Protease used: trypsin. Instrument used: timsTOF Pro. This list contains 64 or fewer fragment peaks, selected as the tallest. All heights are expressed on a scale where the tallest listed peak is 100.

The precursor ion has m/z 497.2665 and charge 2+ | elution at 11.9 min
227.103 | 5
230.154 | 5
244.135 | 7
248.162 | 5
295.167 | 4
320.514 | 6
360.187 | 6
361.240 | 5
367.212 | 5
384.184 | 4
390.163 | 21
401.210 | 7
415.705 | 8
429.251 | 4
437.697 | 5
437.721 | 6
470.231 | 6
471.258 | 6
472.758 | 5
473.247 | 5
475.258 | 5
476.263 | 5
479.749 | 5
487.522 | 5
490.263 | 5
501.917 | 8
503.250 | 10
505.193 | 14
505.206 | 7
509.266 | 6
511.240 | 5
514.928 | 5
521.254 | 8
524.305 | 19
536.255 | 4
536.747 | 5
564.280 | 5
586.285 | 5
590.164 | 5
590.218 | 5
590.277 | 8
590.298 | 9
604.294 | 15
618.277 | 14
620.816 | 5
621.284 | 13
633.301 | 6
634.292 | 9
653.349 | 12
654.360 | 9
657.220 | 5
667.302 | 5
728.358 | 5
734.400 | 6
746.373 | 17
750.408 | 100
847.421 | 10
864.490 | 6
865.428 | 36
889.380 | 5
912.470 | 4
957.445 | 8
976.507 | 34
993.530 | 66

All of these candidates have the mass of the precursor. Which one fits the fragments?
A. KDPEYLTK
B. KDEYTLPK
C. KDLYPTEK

A - KDPEYLTK.

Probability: 0.99
Peak identities:
b2-NH3 227.10
y2-H2O 230.15
y2 248.16
y3 361.24
b7-NH3^2+ 415.71
b4 470.23
PEYL internal 503.25
DPEY internal 505.19
y4 524.31
PEYLT internal 604.29
y5 653.35
b6-H2O 728.36
b6 746.37
y6 750.41
b7 847.42
y7 865.43
prec 993.53